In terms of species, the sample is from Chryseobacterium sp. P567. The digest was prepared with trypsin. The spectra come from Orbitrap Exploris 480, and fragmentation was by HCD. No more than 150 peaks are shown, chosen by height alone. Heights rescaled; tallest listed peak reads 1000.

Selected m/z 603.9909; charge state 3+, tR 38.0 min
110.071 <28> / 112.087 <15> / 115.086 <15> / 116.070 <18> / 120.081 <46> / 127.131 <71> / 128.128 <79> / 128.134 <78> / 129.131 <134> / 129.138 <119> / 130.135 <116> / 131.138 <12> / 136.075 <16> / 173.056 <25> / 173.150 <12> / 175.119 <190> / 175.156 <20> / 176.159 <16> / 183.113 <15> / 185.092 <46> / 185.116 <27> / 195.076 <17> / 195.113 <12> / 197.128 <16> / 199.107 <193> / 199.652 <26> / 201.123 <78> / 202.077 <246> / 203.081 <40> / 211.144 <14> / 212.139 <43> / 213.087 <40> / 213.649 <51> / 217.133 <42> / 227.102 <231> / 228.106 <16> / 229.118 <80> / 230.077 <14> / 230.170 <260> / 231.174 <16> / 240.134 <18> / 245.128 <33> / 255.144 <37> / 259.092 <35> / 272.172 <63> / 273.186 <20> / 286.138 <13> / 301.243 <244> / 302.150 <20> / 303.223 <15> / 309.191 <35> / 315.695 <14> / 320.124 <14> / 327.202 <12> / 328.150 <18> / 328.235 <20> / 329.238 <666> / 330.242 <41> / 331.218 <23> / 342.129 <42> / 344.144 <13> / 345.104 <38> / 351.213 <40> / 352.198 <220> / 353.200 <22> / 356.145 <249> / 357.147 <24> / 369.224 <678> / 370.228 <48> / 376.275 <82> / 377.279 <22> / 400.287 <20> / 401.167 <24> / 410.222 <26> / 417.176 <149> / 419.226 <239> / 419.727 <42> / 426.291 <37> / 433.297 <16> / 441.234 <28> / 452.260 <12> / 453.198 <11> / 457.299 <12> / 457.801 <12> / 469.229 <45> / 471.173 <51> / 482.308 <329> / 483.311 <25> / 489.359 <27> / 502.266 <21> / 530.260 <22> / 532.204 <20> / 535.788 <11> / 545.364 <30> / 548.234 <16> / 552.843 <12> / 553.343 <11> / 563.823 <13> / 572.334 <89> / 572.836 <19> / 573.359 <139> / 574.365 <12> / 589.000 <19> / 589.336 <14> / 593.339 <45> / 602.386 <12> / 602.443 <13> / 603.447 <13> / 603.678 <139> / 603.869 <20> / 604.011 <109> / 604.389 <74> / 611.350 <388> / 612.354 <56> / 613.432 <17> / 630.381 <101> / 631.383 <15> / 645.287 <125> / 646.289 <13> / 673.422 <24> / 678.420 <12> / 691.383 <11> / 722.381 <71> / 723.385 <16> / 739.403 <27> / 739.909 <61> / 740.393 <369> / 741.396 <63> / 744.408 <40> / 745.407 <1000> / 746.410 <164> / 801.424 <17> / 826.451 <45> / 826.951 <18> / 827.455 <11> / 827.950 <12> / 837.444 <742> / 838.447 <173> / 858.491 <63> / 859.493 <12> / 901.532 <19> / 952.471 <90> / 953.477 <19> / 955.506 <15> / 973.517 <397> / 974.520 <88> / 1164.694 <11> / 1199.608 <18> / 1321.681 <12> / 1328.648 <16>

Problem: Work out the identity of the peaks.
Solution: 112.087: imm(R-NH3), 120.081: imm(F), 127.131: tag reporter, 128.128: tag reporter, 128.134: tag reporter, 129.131: tag reporter, 129.138: tag reporter, 130.135: tag reporter, 131.138: tag reporter, 173.056: internal-GD, 175.119: y(1)+, 185.092: internal-DP-CO, 185.116: y(3)++, 195.113: internal-PP, 199.107: internal-PE-CO, 201.123: internal-DI-CO, 211.144: internal-IP, 213.087: internal-DP, 217.133: internal-PF-CO, 227.102: internal-PE, 228.106: internal-PE M+1, 229.118: internal-DI, 230.170: intact tag, 231.174: intact tag M+1, 245.128: internal-PF, 255.144: y(2)-NH3+, 259.092: internal-EE, 272.172: y(2)+, 286.138: internal-GDI, 301.243: a(1)+, 302.150: internal-PFG, 320.124: internal-FGD, 329.238: b(1)+, 330.242: b(1)+ M+1, 342.129: internal-DPE, 344.144: internal-DID, 351.213: y(3)-H2O+, 352.198: y(3)-NH3+, 353.200: y(3)-NH3+ M+1, 356.145: internal-PEE, 357.147: internal-PEE M+1, 369.224: y(3)+, 370.228: y(3)+ M+1, 401.167: internal-GDID, 410.222: y(7)-H2O++, 417.176: internal-PFGD, 419.226: y(7)++, 419.727: y(7)++ M+1, 426.291: b(2)+, 469.229: internal-PEEI, 471.173: internal-DPEE, 482.308: y(4)+, 483.311: y(4)+ M+1, 530.260: internal-PFGDI, 545.364: a(3)+, 573.359: b(3)+, 574.365: b(3)+ M+1, 593.339: y(5)-H2O+, 602.386: a(4)+, 611.350: y(5)+, 612.354: y(5)+ M+1, 630.381: b(4)+, 631.383: b(4)+ M+1, 645.287: internal-PFGDID, 646.289: internal-PFGDID M+1, 722.381: y(6)-H2O+, 723.385: y(6)-H2O+ M+1, 740.393: y(6)+, 741.396: y(6)+ M+1, 745.407: b(5)+, 746.410: b(5)+ M+1, 837.444: y(7)+, 838.447: y(7)+ M+1, 858.491: b(6)+, 859.493: b(6)+ M+1, 952.471: y(8)+, 953.477: y(8)+ M+1, 955.506: b(7)-H2O+, 973.517: b(7)+, 974.520: b(7)+ M+1, 1199.608: b(9)+, 1328.648: b(10)+

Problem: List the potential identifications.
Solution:
- (tmt)-VPFGDIDPEEIPPR (0.99)

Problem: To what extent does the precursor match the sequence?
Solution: Using the theoretical m/z of 603.9910, one obtains an error of -0.2 ppm.

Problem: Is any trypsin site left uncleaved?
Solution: There are none.